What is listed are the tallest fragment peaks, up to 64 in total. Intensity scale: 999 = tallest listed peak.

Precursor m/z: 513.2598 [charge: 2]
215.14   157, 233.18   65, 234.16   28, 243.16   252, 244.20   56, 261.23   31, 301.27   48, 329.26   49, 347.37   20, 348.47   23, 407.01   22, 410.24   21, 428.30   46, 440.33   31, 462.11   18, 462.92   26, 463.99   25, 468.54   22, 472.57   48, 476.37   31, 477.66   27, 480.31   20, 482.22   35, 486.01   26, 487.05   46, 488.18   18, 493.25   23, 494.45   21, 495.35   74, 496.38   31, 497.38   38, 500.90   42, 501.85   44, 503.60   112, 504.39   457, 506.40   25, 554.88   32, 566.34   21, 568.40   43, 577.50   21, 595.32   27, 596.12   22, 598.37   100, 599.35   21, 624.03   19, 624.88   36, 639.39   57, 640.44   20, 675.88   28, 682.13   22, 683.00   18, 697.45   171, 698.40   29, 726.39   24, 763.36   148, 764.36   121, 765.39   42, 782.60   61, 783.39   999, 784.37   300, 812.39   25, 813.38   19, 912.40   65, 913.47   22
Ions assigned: y3 +SLK (347.37); y4 +E (476.37); y5 +Y (639.39); y6 +S (726.39); y7 +G (783.39); y8 +E (912.40); b2 +LE (243.16); y3-H2O (329.26); a2 (215.14); parent-H2O²⁺ (504.39); y5 13C (640.44); y7 13C (784.37); y8 13C (913.47)
Peptide: LEGSYESLK
Conf.: 0.99
Modified residues: none
Intensity explained: 54%
Precursor neutral mass: 1024.505 Da

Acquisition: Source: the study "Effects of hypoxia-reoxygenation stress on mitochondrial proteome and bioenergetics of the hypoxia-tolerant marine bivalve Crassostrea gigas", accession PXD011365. Sample origin: Magallana gigas. The sample: material: gill mitochondria; extract: phosphoprotein-enriched mitochondrial proteins. The proteins underwent trypsin digestion. Fragment tolerance: 0.5 m/z.